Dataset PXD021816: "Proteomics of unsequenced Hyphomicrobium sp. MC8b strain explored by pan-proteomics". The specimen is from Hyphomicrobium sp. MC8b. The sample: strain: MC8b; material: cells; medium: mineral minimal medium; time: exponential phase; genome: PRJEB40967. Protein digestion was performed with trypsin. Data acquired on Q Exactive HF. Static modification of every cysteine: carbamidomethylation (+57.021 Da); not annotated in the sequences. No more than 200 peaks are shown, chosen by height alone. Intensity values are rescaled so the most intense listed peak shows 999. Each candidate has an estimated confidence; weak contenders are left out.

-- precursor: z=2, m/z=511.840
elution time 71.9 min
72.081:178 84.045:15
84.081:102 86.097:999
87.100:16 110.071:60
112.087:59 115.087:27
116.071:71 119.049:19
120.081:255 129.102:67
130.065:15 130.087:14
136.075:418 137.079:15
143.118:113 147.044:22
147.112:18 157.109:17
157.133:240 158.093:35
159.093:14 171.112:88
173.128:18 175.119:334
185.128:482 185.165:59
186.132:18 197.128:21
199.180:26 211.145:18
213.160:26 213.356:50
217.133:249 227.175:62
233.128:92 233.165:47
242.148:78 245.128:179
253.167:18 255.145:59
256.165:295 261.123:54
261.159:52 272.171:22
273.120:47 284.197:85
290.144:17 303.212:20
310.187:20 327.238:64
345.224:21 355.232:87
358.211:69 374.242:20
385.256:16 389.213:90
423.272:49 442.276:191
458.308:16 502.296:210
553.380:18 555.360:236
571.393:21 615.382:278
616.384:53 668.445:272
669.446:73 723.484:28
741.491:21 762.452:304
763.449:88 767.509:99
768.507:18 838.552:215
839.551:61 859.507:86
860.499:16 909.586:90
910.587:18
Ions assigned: 116.071 [y1+]; 272.171 [y2+]; 385.256 [y3+]; 442.276 [y4+]; 555.360 [y5+]; 668.445 [y6+]; 767.509 [y7+]; 838.552 [y8+]; 909.586 [y9+]; 185.128 [b2+]; 256.165 [b3+]; 355.232 [b4+]; 255.145 [y2-NH3+]; 157.133 [a2+]; 327.238 [a4+]; 143.118 [internal AV-CO]; 171.112 [internal AV]; 185.165 [internal VI-CO]; 199.180 [internal IL-CO]; 213.160 [internal VI]; 227.175 [internal IL]; 242.148 [internal AAV]; 284.197 [internal AVI]; 72.081 [imm V]; 86.097 [imm L/I]; 112.087 [imm R-NH3]; 87.100 [imm L/I isotope]; 186.132 [b2+ isotope]; 669.446 [y6+ isotope]; 768.507 [y7+ isotope]; 839.551 [y8+ isotope]; 910.587 [y9+ isotope]
Candidates, best first: {"IAAVILGLRP": "99%"}
PTMs: none | Calculated monoisotopic mass: 1021.6648 Da | Explained intensity: 54% | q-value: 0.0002 | Observed mass: 1021.665 Da | Stretches of unproven order: none
Probably co-isolated: YPFLLVDR [z=2] - 175.119 [y1+]; 261.123 [b2+]; 290.144 [y2+]; 389.213 [y3+]; 502.296 [y4+]; 615.382 [y5+]; 762.452 [y6+]; 859.507 [y7+]